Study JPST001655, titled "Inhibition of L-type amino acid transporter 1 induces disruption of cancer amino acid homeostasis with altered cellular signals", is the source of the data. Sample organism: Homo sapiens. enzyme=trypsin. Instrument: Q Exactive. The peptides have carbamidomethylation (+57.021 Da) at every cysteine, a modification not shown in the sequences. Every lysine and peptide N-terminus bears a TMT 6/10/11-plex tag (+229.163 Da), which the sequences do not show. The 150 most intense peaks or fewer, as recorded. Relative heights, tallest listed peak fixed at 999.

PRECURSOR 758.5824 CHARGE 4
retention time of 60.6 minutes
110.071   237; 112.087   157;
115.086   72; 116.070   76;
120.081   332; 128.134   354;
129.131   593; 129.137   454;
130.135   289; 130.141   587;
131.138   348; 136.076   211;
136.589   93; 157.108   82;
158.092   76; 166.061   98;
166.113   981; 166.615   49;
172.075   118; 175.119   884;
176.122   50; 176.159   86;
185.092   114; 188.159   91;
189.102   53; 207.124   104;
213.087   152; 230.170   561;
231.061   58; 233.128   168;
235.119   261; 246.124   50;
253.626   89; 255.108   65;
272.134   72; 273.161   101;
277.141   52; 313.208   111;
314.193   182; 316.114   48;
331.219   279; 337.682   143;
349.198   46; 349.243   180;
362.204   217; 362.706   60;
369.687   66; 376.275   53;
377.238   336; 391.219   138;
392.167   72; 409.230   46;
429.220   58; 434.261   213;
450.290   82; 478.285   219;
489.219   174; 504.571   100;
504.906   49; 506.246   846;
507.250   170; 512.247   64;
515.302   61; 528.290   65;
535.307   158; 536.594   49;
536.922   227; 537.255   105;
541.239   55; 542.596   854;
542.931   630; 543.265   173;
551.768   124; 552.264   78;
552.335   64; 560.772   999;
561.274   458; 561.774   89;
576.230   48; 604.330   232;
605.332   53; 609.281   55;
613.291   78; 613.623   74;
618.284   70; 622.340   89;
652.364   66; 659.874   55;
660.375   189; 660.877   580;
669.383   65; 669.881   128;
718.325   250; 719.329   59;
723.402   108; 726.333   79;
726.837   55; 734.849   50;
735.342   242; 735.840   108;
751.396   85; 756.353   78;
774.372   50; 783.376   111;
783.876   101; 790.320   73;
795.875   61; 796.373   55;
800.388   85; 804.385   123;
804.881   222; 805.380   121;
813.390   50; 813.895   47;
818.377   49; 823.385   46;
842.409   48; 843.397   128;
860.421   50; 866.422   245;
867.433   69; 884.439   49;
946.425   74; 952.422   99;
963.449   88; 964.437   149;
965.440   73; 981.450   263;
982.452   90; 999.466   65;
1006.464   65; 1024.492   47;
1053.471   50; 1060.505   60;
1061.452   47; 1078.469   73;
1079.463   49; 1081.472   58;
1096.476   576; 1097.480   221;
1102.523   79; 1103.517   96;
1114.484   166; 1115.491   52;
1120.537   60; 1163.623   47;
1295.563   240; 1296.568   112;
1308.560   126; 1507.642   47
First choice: FTGS[+79.9663]FDDDPDPHRDPYGEEVDRR [0.99]
Chemical formula: C124[13C]4H185N35[15N]O48P
Share of listed intensity explained: 72%
Bond coverage: 13 of 22
Protein match: Protein transport protein Sec16A (SEC16A, O15027)
Location: 1324-1346
Order not shown by the fragments: S4-D8, P9-D10, P11-R13, G17-E18, V20-D21
Assigned peaks:
  110.071 immonium H
  112.087 immonium R-NH3
  120.081 immonium F
  128.134 tag reporter
  129.131 tag reporter
  129.137 tag reporter
  130.135 tag reporter
  130.141 tag reporter
  131.138 tag reporter
  136.076 immonium Y
  157.108 y(1)-H2O+
  158.092 y(1)-NH3+
  166.113 y(2)++
  166.615 y(2)++ isotope
  175.119 y(1)+
  176.122 y(1)+ isotope
  185.092 internal DP-CO
  207.124 internal PH-CO
  213.087 internal DP
  230.170 whole tag
  231.061 internal DD
  235.119 internal PH
  272.134 internal RD
  273.161 y(4)++
  313.208 y(2)-H2O+
  314.193 y(2)-NH3+
  316.114 internal GEE
  331.219 y(2)+
  337.682 y(5)++
  349.243 a(1)+
  377.238 b(1)+
  391.219 internal PHR
  429.220 y(3)-NH3+
  450.290 a(2)+
  478.285 b(2)+
  506.246 internal DPHR
  507.250 internal DPHR isotope
  512.247 y(8)++
  528.290 y(4)-NH3+
  535.307 b(3)+
  542.596 y(13)+++
  542.931 y(13)+++ isotope
  543.265 y(13)+++ 2nd isotope
  551.768 y(9)-H2O++
  552.264 y(9)-H2O++ isotope
  560.772 y(9)++
  561.274 y(9)++ isotope
  561.774 y(9)++ 2nd isotope
  576.230 internal PYGEE
  604.330 b(4)-H3PO4+
  605.332 b(4)-H3PO4+ isotope
  609.281 y(10)-H2O++
  613.291 y(15)+++
  613.623 y(15)+++ isotope
  618.284 y(10)++
  718.325 internal PDPHRD
  719.329 internal PDPHRD isotope
  751.396 b(5)-H3PO4+
  756.353 y(12)-NH3++
  804.385 y(13)-H2O++
  804.881 y(13)-NH3++
  805.380 y(13)-NH3++ isotope
  813.390 y(13)++
  813.895 y(13)++ isotope
  842.409 y(7)-H2O+
  843.397 y(7)-NH3+
  860.421 y(7)+
  866.422 b(6)-H3PO4+
  867.433 b(6)-H3PO4+ isotope
  981.450 b(7)-H3PO4+
  982.452 b(7)-H3PO4+ isotope
  1006.464 y(8)-NH3+
  1096.476 b(8)-H3PO4+
  1097.480 b(8)-H3PO4+ isotope
  1102.523 y(9)-H2O+
  1103.517 y(9)-NH3+
  1120.537 y(9)+
  1308.560 b(10)-H3PO4+